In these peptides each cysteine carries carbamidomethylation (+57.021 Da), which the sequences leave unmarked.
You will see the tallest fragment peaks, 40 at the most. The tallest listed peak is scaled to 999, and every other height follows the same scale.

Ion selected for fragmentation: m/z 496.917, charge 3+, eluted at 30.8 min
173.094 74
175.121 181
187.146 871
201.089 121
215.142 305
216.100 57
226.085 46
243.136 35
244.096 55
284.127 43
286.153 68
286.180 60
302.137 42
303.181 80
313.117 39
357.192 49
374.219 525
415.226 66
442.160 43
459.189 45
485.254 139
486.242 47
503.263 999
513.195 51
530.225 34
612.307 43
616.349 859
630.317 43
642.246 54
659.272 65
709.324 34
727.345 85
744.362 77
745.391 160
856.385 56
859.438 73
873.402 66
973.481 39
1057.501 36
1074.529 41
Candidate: TIAETNNELEAQR
Chance of being right: 99%
Lower-ranked matches: none
PTMs: none; Share of listed intensity explained: 92%; Bonds covered: 11 of 12; Protein match: Tektin-2 (TEKT2, Q9UIF3); Neutral mass: 1487.729 Da; Stretches of unproven order: T1-I2
Identified fragments: {"internal-AE-28": 173.094, "y1": 175.121, "a2": 187.146, "internal-AE": 201.089, "b2": 215.142, "internal-TN": 216.100, "internal-NE-18": 226.085, "internal-EL": 243.136, "internal-NE": 244.096, "internal-AET-18": 284.127, "y2-17": 286.153, "b3": 286.180, "internal-AET": 302.137, "y2": 303.181, "y3-17": 357.192, "y3": 374.219, "b4": 415.226, "internal-ETNN": 459.189, "y4-18": 485.254, "y4": 503.263, "b6-18": 612.307, "y5": 616.349, "b6": 630.317, "b7": 744.362, "y6": 745.391, "b8-17": 856.385, "y7": 859.438, "b8": 873.402, "y8": 973.481, "y9-17": 1057.501, "y9": 1074.529}

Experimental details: Taxonomy: Homo sapiens. The fragments were produced by HCD.